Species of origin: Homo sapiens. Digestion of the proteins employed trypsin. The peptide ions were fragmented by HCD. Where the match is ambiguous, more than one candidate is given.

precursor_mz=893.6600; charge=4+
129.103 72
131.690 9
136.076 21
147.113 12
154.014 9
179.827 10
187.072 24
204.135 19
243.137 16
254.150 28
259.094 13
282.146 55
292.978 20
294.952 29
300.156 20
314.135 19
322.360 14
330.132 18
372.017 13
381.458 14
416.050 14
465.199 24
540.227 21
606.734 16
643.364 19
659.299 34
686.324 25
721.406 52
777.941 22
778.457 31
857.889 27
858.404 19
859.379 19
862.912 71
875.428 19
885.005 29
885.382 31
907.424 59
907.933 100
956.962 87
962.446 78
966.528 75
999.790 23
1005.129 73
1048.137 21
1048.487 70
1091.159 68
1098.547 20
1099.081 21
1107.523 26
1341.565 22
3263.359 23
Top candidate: EGIEEEDQEEDKNIVVDDITEQKPEPQDDGK isolated at M+1
How sure: 0.80
Alternative assignments: none
Neutral mass: 3570.611 Da (M+1 peak)
Marked peaks: 147.113 is y1 +K, 204.135 is y2 +G, 659.299 is y6, 686.324 is y12^2, 857.889 is y15^2 +DDI, 907.424 is y16^2 +V, 956.962 is y17^2 +V, 1005.129 is y26^3, 1048.137 is y27^3 +E, 1091.159 is y28^3 +E, 187.072 is b2 +EG, 300.156 is b3 +I, 129.103 is y1-H2O, 282.146 is b3-H2O, 540.227 is b5-H2O, 330.132 is int. VDD, 907.933 is y16^2 M+1